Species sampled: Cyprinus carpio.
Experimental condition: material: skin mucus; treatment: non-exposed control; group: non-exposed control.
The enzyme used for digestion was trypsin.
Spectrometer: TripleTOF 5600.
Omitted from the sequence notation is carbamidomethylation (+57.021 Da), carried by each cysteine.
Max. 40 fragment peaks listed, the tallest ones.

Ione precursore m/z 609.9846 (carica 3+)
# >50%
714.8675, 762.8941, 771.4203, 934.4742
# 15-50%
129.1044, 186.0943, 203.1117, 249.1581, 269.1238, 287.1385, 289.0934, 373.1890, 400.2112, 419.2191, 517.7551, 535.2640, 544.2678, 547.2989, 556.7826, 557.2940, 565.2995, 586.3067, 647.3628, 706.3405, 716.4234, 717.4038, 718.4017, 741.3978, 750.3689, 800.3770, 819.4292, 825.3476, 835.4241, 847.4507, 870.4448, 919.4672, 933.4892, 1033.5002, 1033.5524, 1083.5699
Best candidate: ASQLAIDIRDNERNGR - fairly confident, 90%
Modifications: none
Chemical formula: C73H126N28O27
Calculated mass: 1826.9347 Da
Precursor error: -1.5 ppm
Share of listed intensity explained: 43%
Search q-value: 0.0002
Residues the ladder does not order: A5-D7, I8-D10, N11-R16
Peaks accounted for: 269.12 [b3-H2O]; 287.14 [b3]; 373.19 [y6^2+]; 400.21 [b4]; 556.78 [y9-NH3^2+]; 557.29 [y14^3+]; 565.30 [y9^2+]; 586.31 [y15^3+]; 714.87 [y12^2+]; 762.89 [y13-NH3^2+]; 771.42 [y13^2+]; 835.42 [y14^2+]; 870.44 [y15-NH3^2+]; 1083.57 [b10]